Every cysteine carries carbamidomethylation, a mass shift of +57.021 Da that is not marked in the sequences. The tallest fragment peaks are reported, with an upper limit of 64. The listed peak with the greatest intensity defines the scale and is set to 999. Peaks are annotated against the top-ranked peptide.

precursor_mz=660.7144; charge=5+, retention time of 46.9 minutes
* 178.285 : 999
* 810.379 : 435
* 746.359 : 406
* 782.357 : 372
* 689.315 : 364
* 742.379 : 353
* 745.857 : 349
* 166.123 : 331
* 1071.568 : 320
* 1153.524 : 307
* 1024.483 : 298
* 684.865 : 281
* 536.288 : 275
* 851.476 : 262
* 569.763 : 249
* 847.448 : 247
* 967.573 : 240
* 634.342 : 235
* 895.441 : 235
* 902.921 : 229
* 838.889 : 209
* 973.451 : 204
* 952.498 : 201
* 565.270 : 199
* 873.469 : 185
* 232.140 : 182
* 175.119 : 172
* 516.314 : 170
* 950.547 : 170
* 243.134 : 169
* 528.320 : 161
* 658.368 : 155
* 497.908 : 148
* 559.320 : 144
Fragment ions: 782.357 = y6, 895.441 = y7, 1024.483 = y8, 1153.524 = y9, 689.315 = b13^2, 745.857 = b14^2, 810.379 = b15^2, 838.889 = b16^2, 902.921 = b17^2, 746.359 = b14^2 iso1
Peptide candidates:
  DKHMTADAAAHEVIEGQASALEELDDEYLK	high
Modifications: none
Monoisotopic mass: 3298.5300 Da
Precursor mass error: +1.7 ppm
Protein match: Phosphoenolpyruvate-protein phosphotransferase (ptsI, P08839)
Species: Escherichia coli
Measured neutral mass: 3298.536 Da
Stretches of unproven order: D1-V13, A18-L21, D25-K30

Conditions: Sampled organism(s): Escherichia coli. Experimental condition: run type: fraction series; strain: K12; material: affinity pull-down eluate from cell lysate; genotype: SPA-tagged nusG; treatment: anti-FLAG pull-down, bait NusG; extract: sulfo-SDA crosslinked tryptic peptides, peptide size exclusion fraction; fraction: SEC fraction 06. Digestion enzyme: trypsin. Instrument = Orbitrap Fusion Lumos.